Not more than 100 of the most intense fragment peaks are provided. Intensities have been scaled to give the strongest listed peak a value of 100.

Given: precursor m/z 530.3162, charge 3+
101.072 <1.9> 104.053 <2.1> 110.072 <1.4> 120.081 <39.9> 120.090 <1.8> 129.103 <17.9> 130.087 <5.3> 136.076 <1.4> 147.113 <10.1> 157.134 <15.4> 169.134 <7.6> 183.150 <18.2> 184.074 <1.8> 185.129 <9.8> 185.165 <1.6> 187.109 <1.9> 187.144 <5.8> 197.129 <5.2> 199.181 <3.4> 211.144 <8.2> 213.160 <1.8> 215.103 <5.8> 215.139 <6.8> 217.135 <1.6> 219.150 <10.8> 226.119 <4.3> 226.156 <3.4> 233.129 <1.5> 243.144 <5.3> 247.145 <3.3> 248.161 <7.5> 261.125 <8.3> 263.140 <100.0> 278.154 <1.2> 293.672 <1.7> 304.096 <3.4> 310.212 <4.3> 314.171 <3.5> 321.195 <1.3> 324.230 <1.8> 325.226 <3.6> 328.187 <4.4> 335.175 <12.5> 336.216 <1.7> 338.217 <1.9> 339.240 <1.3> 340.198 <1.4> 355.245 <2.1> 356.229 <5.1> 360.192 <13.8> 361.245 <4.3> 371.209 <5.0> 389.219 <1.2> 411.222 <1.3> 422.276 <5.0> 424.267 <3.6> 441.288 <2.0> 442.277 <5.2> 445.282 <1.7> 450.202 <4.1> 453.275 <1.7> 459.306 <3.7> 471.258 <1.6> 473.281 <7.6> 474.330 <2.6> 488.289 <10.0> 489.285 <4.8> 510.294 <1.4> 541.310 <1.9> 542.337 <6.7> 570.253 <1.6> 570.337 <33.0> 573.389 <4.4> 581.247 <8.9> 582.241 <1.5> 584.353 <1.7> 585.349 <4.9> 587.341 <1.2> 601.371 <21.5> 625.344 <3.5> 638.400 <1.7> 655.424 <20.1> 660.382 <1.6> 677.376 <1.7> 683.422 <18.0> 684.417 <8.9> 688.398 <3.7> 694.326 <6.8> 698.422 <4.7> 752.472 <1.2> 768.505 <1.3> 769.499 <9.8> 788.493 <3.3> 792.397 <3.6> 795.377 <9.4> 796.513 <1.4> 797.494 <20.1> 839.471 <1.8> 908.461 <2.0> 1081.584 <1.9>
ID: AILPILETLHNQVK
ID confidence: fairly high, 90%
Not ruled out: n/a
Molecular formula: C73H125N19O20 | Calculated monoisotopic mass: 1587.9348 Da | Share of listed intensity explained: 14% | Bond coverage: 6 of 13 | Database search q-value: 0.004 | Protein's organism: Neurospora crassa | Neutral mass: 1587.927 Da | Residues the ladder does not order: A1-I2, L3-I5, L6-E7, T8-L9, N11-V13
Explained peaks: 101.072 imm Q | 110.072 imm H | 129.103 y1-H2O+ | 130.087 y1-NH3+ | 147.113 y1+ | 157.134 a2+ | 185.129 b2+ | 356.229 y3-H2O+ | 471.258 y4-NH3+ | 488.289 y4+ | 541.310 y9++ | 542.337 b10-H2O++ | 625.344 y5+ | 839.471 y7+ | 1081.584 y9+

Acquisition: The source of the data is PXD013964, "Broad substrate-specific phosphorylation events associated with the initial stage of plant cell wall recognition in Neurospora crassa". The specimen is from Neurospora crassa. Recorded for this sample: strain: FGSC 2489; genotype: wild type; medium: Vogel's salts, pre-grown on 2% sucrose; treatment: D-xylose; dose: 2 mM; time: 2 minute. Proteolysis was carried out with trypsin. The experiment used Q Exactive as its mass spectrometer.